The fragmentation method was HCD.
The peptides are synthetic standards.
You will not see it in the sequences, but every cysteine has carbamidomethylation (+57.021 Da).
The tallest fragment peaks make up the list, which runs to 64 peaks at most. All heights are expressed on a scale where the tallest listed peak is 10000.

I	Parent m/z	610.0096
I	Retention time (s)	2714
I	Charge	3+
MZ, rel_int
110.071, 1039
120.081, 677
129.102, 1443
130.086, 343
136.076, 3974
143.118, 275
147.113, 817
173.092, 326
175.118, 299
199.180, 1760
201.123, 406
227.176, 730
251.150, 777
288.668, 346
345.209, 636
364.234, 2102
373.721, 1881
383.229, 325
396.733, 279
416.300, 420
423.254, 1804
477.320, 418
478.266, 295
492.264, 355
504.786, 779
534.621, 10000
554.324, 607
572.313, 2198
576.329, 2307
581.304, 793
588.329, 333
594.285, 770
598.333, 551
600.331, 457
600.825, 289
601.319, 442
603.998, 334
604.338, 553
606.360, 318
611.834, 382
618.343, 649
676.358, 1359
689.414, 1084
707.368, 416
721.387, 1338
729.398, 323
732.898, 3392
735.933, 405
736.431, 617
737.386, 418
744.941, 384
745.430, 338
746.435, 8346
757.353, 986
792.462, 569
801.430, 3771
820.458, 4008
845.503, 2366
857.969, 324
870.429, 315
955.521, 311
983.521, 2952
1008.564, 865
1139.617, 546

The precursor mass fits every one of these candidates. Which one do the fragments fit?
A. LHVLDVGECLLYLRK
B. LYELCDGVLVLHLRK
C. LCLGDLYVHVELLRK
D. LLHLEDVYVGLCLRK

LLHLEDVYVGLCLRK, choice D.

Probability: 99%
Peak annotations: y1 (147.113) | y3 (416.300) | y4 (576.329) | y4^2 (288.668) | y5 (689.414) | y5^2 (345.209) | y6 (746.435) | y6^2 (373.721) | y7 (845.503) | y7^2 (423.254) | y8 (1008.564) | y8^2 (504.786) | y9^2 (554.324) | y10^2 (611.834) | y11^2 (676.358) | y12^2 (732.898) | y13^2 (801.430) | y13^3 (534.621) | y14^2 (857.969) | y14^3 (572.313) | b2 (227.176) | b3 (364.234) | b4 (477.320) | b5 (606.360) | b6 (721.387) | b7 (820.458) | b8 (983.521) | b8^2 (492.264) | b10 (1139.617) | y1-H2O (129.102) | y1-NH3 (130.086) | a2 (199.180) | a7 (792.462) | a8 (955.521) | parent-NH3^3 (604.338) | internal-LH (251.150) | immonium H (110.071) | immonium Y (136.076)